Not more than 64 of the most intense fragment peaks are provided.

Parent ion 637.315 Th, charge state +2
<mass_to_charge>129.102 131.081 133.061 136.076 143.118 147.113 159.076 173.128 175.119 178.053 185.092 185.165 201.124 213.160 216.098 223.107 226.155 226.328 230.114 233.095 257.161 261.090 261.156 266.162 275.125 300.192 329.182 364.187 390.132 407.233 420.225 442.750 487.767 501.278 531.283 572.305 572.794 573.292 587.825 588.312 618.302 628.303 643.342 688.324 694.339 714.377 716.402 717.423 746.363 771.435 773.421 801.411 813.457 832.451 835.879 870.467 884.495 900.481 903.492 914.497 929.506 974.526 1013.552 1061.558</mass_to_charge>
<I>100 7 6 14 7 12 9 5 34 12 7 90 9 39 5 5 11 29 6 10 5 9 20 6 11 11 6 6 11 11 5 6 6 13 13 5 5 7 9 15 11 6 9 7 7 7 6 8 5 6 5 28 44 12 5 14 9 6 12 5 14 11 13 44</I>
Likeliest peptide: EMEAPKSPGTAR
Est. probability: 0.99
Not ruled out: n/a
Chemical formula: C52H88N16O19S
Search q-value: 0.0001
Source protein: Synaptojanin-1 (Synj1, Q62910)
Protein positions: 1154-1165
Taxon: Rattus norvegicus
Neutral mass: 1272.615 Da
Assignments: 175.119 y1; 230.114 int. GTA; 233.095 a2; 261.090 b2; 390.132 b3; 407.233 y8 2+; 442.750 y9 2+; 501.278 y5; 572.794 y11 2+; 573.292 y11 2+ iso1; 588.312 y6; 628.303 prec-H2O 2+; 716.402 y7; 813.457 y8; 884.495 y9

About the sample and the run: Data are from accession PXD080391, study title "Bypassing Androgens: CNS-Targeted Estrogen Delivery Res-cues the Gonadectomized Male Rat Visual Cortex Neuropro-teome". The sample comes from Rattus norvegicus. Enzymatic digestion was performed using trypsin. Instrument = Orbitrap Exploris 480.